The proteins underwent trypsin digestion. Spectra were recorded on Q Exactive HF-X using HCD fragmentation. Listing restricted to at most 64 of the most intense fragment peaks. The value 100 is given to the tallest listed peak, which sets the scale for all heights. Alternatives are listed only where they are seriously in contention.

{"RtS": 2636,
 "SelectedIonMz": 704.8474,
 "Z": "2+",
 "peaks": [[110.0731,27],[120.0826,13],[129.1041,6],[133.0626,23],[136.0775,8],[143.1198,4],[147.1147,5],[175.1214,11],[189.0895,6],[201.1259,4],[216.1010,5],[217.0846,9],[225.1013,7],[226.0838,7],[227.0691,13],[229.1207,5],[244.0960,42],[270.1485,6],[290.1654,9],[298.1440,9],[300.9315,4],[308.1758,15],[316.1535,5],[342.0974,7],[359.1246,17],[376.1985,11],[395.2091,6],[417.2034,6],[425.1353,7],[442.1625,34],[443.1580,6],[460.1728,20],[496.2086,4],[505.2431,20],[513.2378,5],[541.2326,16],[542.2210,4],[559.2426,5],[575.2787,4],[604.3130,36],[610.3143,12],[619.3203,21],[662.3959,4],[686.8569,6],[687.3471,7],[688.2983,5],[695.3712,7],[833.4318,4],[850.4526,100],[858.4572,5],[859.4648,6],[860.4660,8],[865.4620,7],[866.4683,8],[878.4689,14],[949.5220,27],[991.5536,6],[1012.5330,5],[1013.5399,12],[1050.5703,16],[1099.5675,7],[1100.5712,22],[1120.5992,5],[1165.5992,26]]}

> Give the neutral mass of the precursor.
1407.680 Da = 2 × (m/z − 1.00728).

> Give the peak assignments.
175.1214 [y(1) +R]; 376.1985 [y(3) +NS]; 505.2431 [y(4) +E]; 604.3130 [y(5) +V]; 850.4526 [y(7) +FV]; 949.5220 [y(8) +V]; 1050.5703 [y(9) +T]; 1165.5992 [y(10) +D]; 244.0960 [b(2) +DQ]; 359.1246 [b(3) +D]; 460.1728 [b(4) +T]; 559.2426 [b(5) +V]; 833.4318 [y(7)-NH3]; 226.0838 [b(2)-H2O]; 227.0691 [b(2)-NH3]; 342.0974 [b(3)-NH3]; 442.1625 [b(4)-H2O]; 541.2326 [b(5)-H2O]; 542.2210 [b(5)-NH3]; 688.2983 [b(6)-H2O]; 216.1010 [a(2)]; 189.0895 [DT-CO internal]; 201.1259 [TV internal]; 217.0846 [DT internal]; 229.1207 [VE internal]; 298.1440 [DTV-H2O internal]; 316.1535 [DTV internal]; 120.0826 [imm(F)]

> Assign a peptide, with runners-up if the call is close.
DQDTVFVVENSR
Match confidence: 99%
Probably co-isolated: GIHSFYNLSAAAR (2+), giving 308.1758 [b(3)]; 395.2091 [b(4)]; 865.4620 [y(8)]; 1012.5330 [y(9)]; 1099.5675 [y(10)]